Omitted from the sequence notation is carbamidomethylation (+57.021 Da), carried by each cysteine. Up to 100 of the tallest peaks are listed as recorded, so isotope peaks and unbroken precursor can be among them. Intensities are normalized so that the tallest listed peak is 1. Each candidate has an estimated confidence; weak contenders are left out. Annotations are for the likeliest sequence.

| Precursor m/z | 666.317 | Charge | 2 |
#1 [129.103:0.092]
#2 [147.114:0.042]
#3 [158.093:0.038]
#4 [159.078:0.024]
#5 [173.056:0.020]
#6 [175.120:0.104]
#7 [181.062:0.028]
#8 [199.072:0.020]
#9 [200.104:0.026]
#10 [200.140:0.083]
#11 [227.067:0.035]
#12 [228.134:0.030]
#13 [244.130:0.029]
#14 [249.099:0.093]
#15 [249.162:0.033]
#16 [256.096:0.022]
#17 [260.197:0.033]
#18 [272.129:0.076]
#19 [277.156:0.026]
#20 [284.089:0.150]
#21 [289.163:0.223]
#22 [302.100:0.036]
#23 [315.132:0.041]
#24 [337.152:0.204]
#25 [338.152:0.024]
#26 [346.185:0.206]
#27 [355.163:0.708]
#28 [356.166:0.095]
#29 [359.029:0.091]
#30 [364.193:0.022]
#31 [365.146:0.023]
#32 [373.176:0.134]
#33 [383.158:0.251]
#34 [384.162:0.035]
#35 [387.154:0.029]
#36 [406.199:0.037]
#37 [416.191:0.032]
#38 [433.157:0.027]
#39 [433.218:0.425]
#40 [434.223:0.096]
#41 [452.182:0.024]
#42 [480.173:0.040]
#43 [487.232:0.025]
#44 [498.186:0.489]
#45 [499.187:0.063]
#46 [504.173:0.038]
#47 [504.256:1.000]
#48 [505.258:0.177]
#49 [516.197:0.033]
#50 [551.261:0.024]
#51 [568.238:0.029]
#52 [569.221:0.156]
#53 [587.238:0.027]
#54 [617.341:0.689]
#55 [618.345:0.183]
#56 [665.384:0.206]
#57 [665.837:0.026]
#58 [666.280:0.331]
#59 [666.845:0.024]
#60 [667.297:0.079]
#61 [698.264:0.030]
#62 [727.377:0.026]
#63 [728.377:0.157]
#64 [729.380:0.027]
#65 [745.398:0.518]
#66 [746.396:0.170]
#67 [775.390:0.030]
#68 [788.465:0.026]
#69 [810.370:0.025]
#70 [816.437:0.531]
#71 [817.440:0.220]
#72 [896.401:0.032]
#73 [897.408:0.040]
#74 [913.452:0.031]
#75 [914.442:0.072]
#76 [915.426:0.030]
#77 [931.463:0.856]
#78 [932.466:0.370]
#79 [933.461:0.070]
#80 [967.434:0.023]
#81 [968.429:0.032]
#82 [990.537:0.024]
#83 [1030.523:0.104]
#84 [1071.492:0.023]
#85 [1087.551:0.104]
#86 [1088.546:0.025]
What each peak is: 175.12 [y1 +R]; 289.16 [y3 +GG]; 346.19 [y4 +G]; 433.22 [y5 +S]; 504.26 [y6 +A]; 617.34 [y7 +I]; 745.40 [y8 +Q]; 816.44 [y9 +A]; 931.46 [y10 +D]; 1087.55 [y12 +GV]; 302.10 [b3 +EN(deam)G]; 516.20 [b5 +VD]; 587.24 [b6 +A]; 158.09 [y1-NH3]; 416.19 [y5-NH3]; 487.23 [y6-NH3]; 728.38 [y8-NH3]; 913.45 [y10-H2O]; 914.44 [y10-NH3]; 227.07 [b2-H2O]; 284.09 [b3-H2O]; 383.16 [b4-H2O]; 498.19 [b5-H2O]; 569.22 [b6-H2O]; 698.26 [b7-NH3]; 810.37 [b8-H2O]; 968.43 [b10-H2O]; 159.08 [int(AS)]; 173.06 [int(N(deam)G)]; 200.10 [int(AQ)]; 315.13 [int(DAQ)]; 387.15 [int(N(deam)GVD)]; 384.16 [b4-H2O M+1]; 434.22 [y5 M+1]; 499.19 [b5-H2O M+1]; 505.26 [y6 M+1]; 618.35 [y7 M+1]; 729.38 [y8-NH3 M+1]; 746.40 [y8 M+1]; 817.44 [y9 M+1]; 932.47 [y10 M+1]; 933.46 [y10 M+2]; 1088.55 [y12 M+1]
Proposed sequence: EN(deam)GVDAQIASGGGR
Match confidence: 98%
Formula: C52H86N18O23 | Share of listed intensity explained: 71% | Cleavages seen: 11 of 13 | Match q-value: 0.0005 | Protein match: 2,3-bisphosphoglycerate-independent phosphoglycerate mutase 1 (PGM1, O04499) | Observed mass: 1330.619 Da | Residues the ladder does not order: E1-N2

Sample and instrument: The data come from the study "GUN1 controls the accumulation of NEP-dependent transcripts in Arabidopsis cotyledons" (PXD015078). Sample source (organism): Arabidopsis thaliana. Proteolysis was carried out with trypsin. For these measurements the instrument was Q Exactive.